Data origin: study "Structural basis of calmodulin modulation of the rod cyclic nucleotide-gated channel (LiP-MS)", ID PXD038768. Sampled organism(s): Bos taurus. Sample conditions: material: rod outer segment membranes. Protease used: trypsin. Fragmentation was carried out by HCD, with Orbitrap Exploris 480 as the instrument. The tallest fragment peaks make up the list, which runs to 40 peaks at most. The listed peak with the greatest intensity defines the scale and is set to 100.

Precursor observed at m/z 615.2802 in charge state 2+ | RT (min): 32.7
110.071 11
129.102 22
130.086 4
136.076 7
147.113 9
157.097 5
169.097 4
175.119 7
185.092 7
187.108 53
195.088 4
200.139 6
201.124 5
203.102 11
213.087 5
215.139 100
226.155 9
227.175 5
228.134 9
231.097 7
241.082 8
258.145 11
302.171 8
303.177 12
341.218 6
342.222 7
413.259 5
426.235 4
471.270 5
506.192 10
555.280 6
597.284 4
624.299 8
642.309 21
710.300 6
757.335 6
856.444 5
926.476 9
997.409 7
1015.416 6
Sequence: EEDPKEAESPV (75%)
Observed mass: 1228.546 Da
Explained peaks: 215.139 y2; 302.171 y3; 856.444 y8; 1015.416 b9; 241.082 b2-H2O; 710.300 b6-H2O; 997.409 b9-H2O; 231.097 a2; 426.235 int(PKEA); 555.280 int(PKEAE); 642.309 int(PKEAES)